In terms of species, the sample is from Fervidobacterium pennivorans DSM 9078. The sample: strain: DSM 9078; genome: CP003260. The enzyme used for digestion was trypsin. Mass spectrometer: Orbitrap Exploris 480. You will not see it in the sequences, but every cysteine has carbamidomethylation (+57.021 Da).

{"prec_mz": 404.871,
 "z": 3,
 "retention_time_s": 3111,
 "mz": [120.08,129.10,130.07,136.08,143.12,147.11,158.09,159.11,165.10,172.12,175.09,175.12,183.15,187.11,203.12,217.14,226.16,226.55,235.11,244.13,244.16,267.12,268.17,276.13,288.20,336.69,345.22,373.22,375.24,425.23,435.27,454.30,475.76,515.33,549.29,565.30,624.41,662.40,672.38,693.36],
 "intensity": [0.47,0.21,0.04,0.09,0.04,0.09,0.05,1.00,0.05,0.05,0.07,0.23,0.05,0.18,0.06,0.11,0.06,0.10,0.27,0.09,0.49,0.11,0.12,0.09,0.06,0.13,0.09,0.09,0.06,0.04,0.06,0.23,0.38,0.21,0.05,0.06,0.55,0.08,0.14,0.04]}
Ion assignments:
175.12 y1
288.20 y2
435.27 y3
693.36 y5
425.23 y6^2+
475.76 y7^2+
549.29 y8^2+
158.09 y1-NH3
235.11 a2
120.08 immonium F
Sequence: DFTREEFLR
Conf.: confident, 99%
Modifications: none; Formula: C54H81N15O17; Backbone bonds with an ion: 7 of 8; Precursor neutral mass: 1211.591 Da; Residues whose order the peaks leave open: none